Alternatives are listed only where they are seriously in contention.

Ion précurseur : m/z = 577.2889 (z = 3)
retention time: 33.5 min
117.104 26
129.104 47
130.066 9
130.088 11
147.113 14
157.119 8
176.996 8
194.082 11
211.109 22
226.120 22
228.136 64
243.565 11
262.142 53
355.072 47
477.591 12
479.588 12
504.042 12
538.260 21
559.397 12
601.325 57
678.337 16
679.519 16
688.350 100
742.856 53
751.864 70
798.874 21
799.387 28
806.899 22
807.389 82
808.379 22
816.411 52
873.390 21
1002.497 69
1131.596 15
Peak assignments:
y(1) 147.11
y(2) 262.14
y(5) 601.33
y(6) 688.35
y(7) 816.41
y(8) 1002.50
y(12)^2 751.86
b(2) 228.14
y(1)-18 129.10
y(1)-17 130.09
y(7)-17 799.39
y(11)-18^2 678.34
y(12)-18^2 742.86
y(13)-18^2 806.90
y(13)-17^2 807.39
b(2)-17 211.11
Top candidate: VQEENKWQSPLEDK [99%]
Modifications: none
Molecular formula: C75H116N20O27
Error: +7.5 ppm
Matched intensity: 71%
Protein: Dipeptidase 2 (DPEP2, Q9H4A9)
Organism: Homo sapiens
Neutral mass: 1728.845 Da

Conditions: The sample under study is from Homo sapiens. Protein digestion was performed with trypsin. MS/MS fragmentation: HCD.